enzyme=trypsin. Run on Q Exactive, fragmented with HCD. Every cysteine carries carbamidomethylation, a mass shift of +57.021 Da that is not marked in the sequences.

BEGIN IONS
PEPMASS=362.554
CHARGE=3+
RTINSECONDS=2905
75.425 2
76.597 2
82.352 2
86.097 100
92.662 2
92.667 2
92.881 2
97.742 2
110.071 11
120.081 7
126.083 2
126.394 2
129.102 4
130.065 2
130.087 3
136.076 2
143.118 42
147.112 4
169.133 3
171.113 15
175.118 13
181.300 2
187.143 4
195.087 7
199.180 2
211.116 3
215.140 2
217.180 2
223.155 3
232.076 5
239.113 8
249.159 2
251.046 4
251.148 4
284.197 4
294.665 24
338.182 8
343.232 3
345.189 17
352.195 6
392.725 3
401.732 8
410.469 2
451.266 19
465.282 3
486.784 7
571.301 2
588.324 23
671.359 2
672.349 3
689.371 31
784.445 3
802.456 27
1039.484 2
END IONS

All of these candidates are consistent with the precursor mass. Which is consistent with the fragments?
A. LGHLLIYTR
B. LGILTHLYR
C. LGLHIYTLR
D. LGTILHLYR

Choice B (LGILTHLYR).

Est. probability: 99%
Fragment assignments: 86.10 immonium L/I; 110.07 immonium H; 136.08 immonium Y; 143.12 a(2); 171.11 b(2); 175.12 y(1); 187.14 internal LT-CO; 215.14 internal LT; 223.16 internal HL-CO; 239.11 internal TH; 251.15 internal HL; 284.20 b(3); 294.67 y(4)²⁺; 338.18 y(2); 345.19 y(5)²⁺; 352.20 internal LTH; 392.73 y(6)-H2O²⁺; 401.73 y(6)²⁺; 451.27 y(3); 465.28 internal ILTH; 486.78 y(8)²⁺; 571.30 y(4)-NH3; 588.32 y(4); 671.36 y(5)-H2O; 672.35 y(5)-NH3; 689.37 y(5); 784.45 y(6)-H2O; 802.46 y(6)